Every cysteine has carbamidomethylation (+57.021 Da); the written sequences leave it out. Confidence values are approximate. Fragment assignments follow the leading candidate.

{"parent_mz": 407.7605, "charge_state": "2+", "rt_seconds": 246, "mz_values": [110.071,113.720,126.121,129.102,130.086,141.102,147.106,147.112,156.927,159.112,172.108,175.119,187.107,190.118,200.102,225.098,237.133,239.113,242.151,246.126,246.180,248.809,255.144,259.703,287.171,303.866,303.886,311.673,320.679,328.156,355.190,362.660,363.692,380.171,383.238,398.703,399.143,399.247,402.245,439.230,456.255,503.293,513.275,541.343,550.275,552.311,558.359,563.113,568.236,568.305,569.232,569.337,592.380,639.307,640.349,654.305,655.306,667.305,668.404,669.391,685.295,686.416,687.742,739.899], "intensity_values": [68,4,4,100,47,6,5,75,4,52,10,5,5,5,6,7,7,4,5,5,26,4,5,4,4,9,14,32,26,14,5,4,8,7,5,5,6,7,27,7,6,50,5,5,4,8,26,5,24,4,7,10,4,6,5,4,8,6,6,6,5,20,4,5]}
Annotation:
  147.112 y1
  246.180 y2
  558.359 y5
  686.416 y6
  456.255 b4
  569.337 b5
  668.404 b6
  129.102 y1-H2O
  130.086 y1-NH3
  669.391 y6-NH3
  439.230 b4-NH3
  552.311 b5-NH3
  541.343 a5
  399.247 precursor-NH3++
Sequence: KQAQIVK, 95%
Precursor error: -1.0 ppm
Explained intensity: 40%
Backbone bonds with an ion: 5 of 6
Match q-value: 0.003
Precursor neutral mass: 813.506 Da
Order not shown by the fragments: A3-Q4

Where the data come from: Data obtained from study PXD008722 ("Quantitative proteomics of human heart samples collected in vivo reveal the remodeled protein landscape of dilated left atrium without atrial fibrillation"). Species of origin: Homo sapiens. The digest was prepared with trypsin. Instrument = Q Exactive; fragmentation = HCD.